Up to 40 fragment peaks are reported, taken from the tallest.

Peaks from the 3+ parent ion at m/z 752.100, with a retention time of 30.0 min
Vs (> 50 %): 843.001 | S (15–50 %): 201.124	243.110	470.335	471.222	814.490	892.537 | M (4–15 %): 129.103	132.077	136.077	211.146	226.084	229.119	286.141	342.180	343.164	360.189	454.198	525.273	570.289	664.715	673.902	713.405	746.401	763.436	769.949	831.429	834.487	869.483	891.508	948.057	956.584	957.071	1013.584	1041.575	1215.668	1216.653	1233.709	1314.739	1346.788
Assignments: y4+ 470.34; y10+ 1233.71; y11+ 1346.79; y11++ 673.90; y14++ 814.49; y15++ 843.00; y16++ 892.54; y18++ 1013.58; b2+ 229.12; b3+ 343.16; b4+ 471.22; b5+ 570.29; y1-H2O+ 129.10; y15-NH3++ 834.49; y17-NH3++ 948.06; b4-NH3+ 454.20; a2+ 201.12; PL internal 211.15; NQ internal 243.11; NQV internal 342.18
Candidates, best first: {"DLNQVGPAILEINRNHPLIK": 0.90}
PTMs: none
Elemental formula: C100H168N30O29
Bonds covered: 8 of 19
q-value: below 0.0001
Protein: Chaperone protein HtpG (htpG, A0A8S0XBU3)
Protein positions: 546-565
Organism: Acididesulfobacillus acetoxydans
Observed mass: 2253.278 Da
Order not shown by the fragments: D1-L2, P7-I9, E11-H16, P17-K20

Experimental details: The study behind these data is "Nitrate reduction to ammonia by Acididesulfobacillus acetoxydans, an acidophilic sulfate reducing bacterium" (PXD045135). Sample species: Acididesulfobacillus acetoxydans. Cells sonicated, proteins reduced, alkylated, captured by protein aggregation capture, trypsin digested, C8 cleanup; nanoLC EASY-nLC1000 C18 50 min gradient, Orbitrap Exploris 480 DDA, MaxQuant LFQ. Experimental condition: strain: DSM 29876; material: cells; medium: anoxic basal medium with glycerol and yeast extract; time: mid-exponential phase; treatment: nitrate as electron acceptor (20 mM nitrate). The proteins had been digested by trypsin. Acquired on Orbitrap Exploris 480 with HCD.